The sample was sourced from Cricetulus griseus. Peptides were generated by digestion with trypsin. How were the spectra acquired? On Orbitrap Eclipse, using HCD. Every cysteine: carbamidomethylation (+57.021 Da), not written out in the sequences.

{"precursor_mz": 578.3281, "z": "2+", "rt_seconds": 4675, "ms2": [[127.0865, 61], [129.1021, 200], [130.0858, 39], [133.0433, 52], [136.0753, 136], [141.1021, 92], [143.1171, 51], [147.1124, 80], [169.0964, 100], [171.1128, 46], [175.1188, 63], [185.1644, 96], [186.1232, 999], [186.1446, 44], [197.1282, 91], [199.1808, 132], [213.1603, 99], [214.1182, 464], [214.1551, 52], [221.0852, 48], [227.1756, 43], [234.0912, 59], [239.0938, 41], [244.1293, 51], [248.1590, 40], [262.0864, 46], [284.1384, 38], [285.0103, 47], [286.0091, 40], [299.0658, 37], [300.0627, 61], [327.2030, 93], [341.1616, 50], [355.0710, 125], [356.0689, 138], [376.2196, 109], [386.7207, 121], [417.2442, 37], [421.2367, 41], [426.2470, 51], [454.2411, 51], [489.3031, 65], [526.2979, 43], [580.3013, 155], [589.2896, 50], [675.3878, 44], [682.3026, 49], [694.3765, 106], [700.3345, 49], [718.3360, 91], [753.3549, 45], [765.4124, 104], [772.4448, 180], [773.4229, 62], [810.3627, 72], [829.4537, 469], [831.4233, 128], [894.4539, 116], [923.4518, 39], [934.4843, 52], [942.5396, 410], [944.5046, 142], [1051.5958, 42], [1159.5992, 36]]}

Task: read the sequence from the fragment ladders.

The 2+ precursor ion, m/z 578.3281, has neutral mass 1154.642 Da.

In the y series, reading runs from the C-terminus and begins at water plus a proton (19.018):
y1 147.1124: +128.0946 = K
y2 248.1590: +101.0466 = T
y3 376.2196: +128.0606 = Q
y4 489.3031: +113.0835 = L/I
y5 675.3878: +186.0847 = W
y6 772.4448: +97.0570 = P
y7 829.4537: +57.0089 = G
y8 942.5396: +113.0859 = L/I
Delta mass, final y ion to intact peptide (MH+): 213.11 = a gap that may be G + R, or N + V (this step gives no order)

b series, read from the N-terminus, starting from a proton (1.007):
b2 214.1182: +213.1109 = a gap that may be G + R, or N + V (this step gives no order)
b3 327.2030: +113.0848 = L/I

What the steps support is <213.1109>LGPWLQTK; they leave the rest open. L = Leu or Ile.

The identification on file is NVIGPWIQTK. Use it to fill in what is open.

213.1109 = NV (calculated 213.111)
The peptide's calculated mass is 1154.645 Da.

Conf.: 99%
Fragment assignments: {"y1": 147.11, "y2": 248.16, "y3": 376.22, "y4": 489.30, "y5": 675.39, "y6": 772.44, "y6++": 386.72, "y7": 829.45, "y8": 942.54, "b2": 214.12, "b3": 327.20, "y1-H2O": 129.10, "y1-NH3": 130.09, "a2": 186.12, "internal IG-CO": 143.12, "internal IG": 171.11, "internal VI-CO": 185.16, "internal VI": 213.16, "internal PW": 284.14, "internal GPW": 341.16, "internal IGPW": 454.24}